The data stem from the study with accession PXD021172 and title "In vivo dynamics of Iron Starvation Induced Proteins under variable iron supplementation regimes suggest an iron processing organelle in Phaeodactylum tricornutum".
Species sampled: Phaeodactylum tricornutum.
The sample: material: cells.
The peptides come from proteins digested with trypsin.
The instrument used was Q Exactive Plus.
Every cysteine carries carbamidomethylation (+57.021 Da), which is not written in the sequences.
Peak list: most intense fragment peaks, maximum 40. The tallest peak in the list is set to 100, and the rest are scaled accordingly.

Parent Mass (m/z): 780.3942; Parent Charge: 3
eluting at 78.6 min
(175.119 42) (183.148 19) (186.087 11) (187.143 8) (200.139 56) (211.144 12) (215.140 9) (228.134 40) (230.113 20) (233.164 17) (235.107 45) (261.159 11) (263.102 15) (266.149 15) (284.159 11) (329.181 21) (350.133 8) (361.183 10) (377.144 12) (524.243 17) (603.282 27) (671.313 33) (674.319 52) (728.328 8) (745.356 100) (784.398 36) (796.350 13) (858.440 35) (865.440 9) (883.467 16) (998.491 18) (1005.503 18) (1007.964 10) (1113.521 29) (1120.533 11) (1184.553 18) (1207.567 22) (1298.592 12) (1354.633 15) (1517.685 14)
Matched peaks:
y1 175.119
y3 361.183
y5 603.282
y6 674.319
y7 745.356
y8 858.440
y9 1005.503
y10 1120.533
y11 1207.567
y12 1354.633
y13 1517.685
b2 228.134
b3 329.181
y7-NH3 728.328
a2 200.139
PL-CO internal 183.148
AN internal 186.087
IT-CO internal 187.143
PL internal 211.144
IT internal 215.140
FI-CO internal 233.164
FS internal 235.107
FI internal 261.159
DF internal 263.102
PSV-H2O internal 266.149
PSV internal 284.159
FSD internal 350.133
Sequences that fit:
* NITPLPSVYFSDFIAANQGER: high, 99%
PTMs: none
Molecular formula: C106H159N27O33
Theoretical neutral mass: 2338.1594 Da
Bond coverage: 13 of 20
Stretches of unproven order: N1-I2, P4-V8, N17-Q18, G19-E20